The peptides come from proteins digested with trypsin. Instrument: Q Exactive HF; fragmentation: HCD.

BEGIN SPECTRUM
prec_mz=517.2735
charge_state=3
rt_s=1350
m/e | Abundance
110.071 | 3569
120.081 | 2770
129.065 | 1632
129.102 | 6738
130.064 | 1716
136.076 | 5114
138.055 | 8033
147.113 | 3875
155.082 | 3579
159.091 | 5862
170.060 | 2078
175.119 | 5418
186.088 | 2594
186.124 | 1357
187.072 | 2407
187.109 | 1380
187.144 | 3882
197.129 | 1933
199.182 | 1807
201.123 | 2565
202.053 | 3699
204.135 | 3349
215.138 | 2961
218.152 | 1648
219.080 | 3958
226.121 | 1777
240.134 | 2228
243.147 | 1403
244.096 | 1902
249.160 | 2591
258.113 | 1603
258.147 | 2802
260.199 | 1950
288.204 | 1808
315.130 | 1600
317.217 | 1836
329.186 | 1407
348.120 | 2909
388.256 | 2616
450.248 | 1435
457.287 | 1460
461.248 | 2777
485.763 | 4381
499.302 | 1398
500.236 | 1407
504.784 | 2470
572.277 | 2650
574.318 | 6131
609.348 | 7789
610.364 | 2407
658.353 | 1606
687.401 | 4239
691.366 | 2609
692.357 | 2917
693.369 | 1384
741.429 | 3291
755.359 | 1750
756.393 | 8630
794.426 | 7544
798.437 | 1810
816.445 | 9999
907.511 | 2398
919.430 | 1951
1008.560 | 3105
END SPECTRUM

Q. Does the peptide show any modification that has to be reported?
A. No, none.

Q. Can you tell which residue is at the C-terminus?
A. Arginine, written R.

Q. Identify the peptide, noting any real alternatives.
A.
#1 AGGEAGVTLGQPHLSR [99%]

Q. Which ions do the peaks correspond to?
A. 756.393 (b9), 609.348 (y5), 794.426 (y7), 574.318 (y11-NH3²⁺), 175.119 (y1), 110.071 (immonium H), 1008.560 (y9), 258.147 (int GVT), 186.088 (b3), 504.784 (y9²⁺), 907.511 (y8), 240.134 (int GVT-H2O), 129.065 (b2), 315.130 (b4)

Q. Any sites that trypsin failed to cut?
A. Missed sites: 0.

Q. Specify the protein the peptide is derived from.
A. Eukaryotic translation initiation factor 2 subunit 3 (EIF2S3, Q2KHU8), residues 2 to 17.

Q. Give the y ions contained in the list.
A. y1, y5, y7, y8 and y9.